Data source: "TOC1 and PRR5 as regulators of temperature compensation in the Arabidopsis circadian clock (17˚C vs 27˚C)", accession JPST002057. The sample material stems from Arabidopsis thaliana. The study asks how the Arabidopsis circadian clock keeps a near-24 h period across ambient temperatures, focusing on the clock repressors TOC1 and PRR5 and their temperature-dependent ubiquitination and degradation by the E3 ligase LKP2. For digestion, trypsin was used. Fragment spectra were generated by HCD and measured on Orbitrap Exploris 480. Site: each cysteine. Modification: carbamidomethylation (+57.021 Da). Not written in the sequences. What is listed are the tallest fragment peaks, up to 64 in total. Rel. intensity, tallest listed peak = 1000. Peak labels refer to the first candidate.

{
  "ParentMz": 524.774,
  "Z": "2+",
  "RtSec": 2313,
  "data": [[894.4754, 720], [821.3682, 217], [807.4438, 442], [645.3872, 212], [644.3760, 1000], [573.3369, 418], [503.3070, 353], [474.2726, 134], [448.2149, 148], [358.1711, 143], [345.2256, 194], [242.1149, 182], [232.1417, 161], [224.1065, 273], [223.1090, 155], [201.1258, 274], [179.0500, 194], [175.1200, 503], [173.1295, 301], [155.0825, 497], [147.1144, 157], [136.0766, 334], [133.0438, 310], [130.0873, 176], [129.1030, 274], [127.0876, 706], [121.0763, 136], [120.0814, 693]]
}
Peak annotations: 127.09 = a2, 136.08 = imm(Y), 155.08 = b2, 175.12 = y1, 224.11 = b3-18, 232.14 = y2, 242.11 = b3, 345.23 = y3, 474.27 = y4, 573.34 = y5, 644.38 = y6, 807.44 = y7, 894.48 = y8
Likeliest peptide: GPSYAVELGR (confidence 99%)
Formula: C46H73N13O15
Calculated mass: 1047.5349 Da
Bond coverage: 8 of 9